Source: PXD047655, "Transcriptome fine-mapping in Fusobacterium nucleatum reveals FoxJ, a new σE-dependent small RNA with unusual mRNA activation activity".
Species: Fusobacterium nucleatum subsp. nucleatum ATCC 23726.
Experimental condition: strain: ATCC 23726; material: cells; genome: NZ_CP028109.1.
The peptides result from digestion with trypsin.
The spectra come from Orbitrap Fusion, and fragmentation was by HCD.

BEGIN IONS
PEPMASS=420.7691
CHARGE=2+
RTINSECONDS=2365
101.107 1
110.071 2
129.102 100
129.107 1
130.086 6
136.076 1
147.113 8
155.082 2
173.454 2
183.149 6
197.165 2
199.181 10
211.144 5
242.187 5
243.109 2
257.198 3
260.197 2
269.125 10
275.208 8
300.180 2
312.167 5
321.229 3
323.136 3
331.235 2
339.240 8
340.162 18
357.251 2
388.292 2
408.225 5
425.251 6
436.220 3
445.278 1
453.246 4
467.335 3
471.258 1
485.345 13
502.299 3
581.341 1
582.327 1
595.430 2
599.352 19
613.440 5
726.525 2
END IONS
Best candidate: IKPGNALK 75%; alternatively PGNALKLK 25%
The fragments do not clearly separate these candidates.
Neutral mass: 839.524 Da
Fragment ions under the best match: 101.107 [immonium K] | 129.102 [y1-H2O+] | 130.086 [y1-NH3+] | 147.113 [y1+] | 242.187 [b2+] | 243.109 [int GNA] | 260.197 [y2+] | 269.125 [int PGN] | 300.180 [y6++] | 321.229 [b3-H2O+] | 331.235 [y3+] | 339.240 [b3+] | 340.162 [int PGNA] | 445.278 [y4+] | 453.246 [int PGNAL] | 502.299 [y5+] | 581.341 [b6+] | 582.327 [y6-NH3+] | 599.352 [y6+]